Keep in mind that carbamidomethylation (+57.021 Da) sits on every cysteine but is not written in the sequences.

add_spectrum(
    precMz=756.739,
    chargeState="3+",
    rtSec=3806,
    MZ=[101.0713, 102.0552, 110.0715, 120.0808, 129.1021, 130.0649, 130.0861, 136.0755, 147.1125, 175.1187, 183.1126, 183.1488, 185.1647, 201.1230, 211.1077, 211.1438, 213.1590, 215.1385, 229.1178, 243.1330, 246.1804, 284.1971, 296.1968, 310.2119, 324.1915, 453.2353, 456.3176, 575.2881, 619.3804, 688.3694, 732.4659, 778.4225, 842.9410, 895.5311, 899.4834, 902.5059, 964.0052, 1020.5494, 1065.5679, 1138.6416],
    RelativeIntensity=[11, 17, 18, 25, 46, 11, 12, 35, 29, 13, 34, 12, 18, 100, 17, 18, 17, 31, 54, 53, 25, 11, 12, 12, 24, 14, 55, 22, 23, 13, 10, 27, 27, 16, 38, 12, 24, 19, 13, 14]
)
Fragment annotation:
y1 +K 147.1125
y2 +V 246.1804
y4 +PL 456.3176
y5 +Y 619.3804
y6 +I 732.4659
y7 +Y 895.5311
y13(2+) 778.4225
y14(2+) +E 842.9410
y15(2+) +L 899.4834
y16(2+) +E 964.0052
y17(2+) +I 1020.5494
b2 +EV 229.1178
y1-H2O 129.1021
y1-NH3 130.0861
b2-H2O 211.1077
b3-H2O 324.1915
b4-H2O 453.2353
a1 102.0552
a2 201.1230
int. PL-CO 183.1488
int. VI-CO 185.1647
int. PL 211.1438
int. VI 213.1590
int. IE-CO 215.1385
int. IE 243.1330
int. PLV 310.2119
imm. Y 136.0755
Likeliest peptide: EVIELESETTNKYIYPLVK (prob. 99%)
Monoisotopic mass: 2267.1937 Da
Intensity explained: 79%
Bond coverage: 11 of 18
From protein: Cilia- and flagella- associated protein 210 (CFAP210, Q0VFZ6)
Position in protein: 477-495
Organism: Homo sapiens
Neutral mass: 2267.195 Da

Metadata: This one is from Homo sapiens. Recorded for this sample: material: ejaculated spermatozoa. The protease used was trypsin. How were the ions fragmented? By HCD.